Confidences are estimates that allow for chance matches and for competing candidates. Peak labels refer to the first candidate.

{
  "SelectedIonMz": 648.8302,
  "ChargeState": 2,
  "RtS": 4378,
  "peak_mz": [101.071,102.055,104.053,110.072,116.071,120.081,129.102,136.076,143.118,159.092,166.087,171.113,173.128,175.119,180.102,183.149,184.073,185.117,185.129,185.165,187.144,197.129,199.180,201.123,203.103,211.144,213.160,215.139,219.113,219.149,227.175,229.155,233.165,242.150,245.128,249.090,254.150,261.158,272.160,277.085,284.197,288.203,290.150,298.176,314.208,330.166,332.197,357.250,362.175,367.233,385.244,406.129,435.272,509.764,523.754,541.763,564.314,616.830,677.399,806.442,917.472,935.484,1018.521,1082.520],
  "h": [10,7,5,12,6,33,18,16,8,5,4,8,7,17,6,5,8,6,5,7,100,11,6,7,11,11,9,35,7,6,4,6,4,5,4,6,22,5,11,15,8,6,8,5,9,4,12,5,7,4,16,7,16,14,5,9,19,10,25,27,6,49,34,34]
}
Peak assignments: y1 +R at 175.119; y2 +L at 288.203; y3 +F at 435.272; y4 +E at 564.314; y5 +L at 677.399; y6 +E at 806.442; y7 +E at 935.484; y8 +M(+15.99) at 1082.520; y8²⁺ at 541.763; b2 +TL at 215.139; b3 +M(+15.99) at 362.175; y7-H2O at 917.472; y8-CH4SO at 1018.521; y8-CH4SO²⁺ at 509.764; b2-H2O at 197.129; b3-CH4SO at 298.176; a2 at 187.144; prec-CH4SO²⁺ at 616.830; internal FL-CO at 233.165; internal M(+15.99)E-CO at 249.090; internal FL at 261.158; internal M(+15.99)E at 277.085; internal M(+15.99)EE at 406.129; Imm-E at 102.055; Imm-M at 104.053; Imm-F at 120.081
Interpretation: TLM(+15.99)EELEFLR
ID confidence: high
Precursor error: +2.1 ppm | Intensity explained: 62% | Bonds covered: 8 of 9 | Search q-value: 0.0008 | From protein: Intermediate filament protein ifb-1 (ifb-1, Q19289) | Species: Caenorhabditis elegans | Order not shown by the fragments: T1-L2

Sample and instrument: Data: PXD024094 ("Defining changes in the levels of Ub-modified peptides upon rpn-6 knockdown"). Derived from Caenorhabditis elegans. Experimental condition: material: whole worms; genotype: wild type; time: day 5 of adulthood; extract: diGly (K-ε-GG) peptide enrichment; treatment: vector RNAi (control). For digestion, trypsin was used. Instrument and fragmentation method: Q Exactive HF, HCD.